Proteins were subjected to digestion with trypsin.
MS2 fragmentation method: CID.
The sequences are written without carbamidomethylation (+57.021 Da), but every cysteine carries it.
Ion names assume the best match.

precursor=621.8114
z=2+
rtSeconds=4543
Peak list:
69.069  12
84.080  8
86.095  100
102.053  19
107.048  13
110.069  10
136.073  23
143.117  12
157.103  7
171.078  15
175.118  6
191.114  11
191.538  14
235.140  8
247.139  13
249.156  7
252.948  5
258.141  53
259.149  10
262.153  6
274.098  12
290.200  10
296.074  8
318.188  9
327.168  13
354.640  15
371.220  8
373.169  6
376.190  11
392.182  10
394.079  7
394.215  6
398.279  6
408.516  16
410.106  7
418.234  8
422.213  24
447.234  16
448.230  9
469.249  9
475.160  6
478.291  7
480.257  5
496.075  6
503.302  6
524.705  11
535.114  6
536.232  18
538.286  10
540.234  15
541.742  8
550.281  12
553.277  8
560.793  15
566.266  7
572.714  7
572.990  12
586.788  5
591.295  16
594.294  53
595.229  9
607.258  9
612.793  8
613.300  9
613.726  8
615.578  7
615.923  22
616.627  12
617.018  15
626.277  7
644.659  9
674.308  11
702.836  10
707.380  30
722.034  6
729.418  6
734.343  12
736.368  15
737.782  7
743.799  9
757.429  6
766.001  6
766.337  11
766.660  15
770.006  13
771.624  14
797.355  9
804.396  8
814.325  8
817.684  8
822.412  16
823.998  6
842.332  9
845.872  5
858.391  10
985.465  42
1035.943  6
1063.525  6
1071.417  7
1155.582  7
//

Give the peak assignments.
86.095 → L/I immonium
136.073 → Y immonium
175.118 → y1
258.141 → b3
262.153 → y2
376.190 → y3
392.182 → internal IYD
447.234 → y4
536.232 → b5
594.294 → y5
612.793 → prec-H2O++
613.300 → prec-NH3++
707.380 → y6
804.396 → y7-H2O
822.412 → y7
985.465 → y8
1155.582 → y10

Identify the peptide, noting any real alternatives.
SGIYDLFANSR
How sure: very strong, 99%

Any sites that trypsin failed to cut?
It has none.

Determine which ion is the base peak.
m/z 86.095 represents L/I immonium, namely the immonium ion of leucine or isoleucine.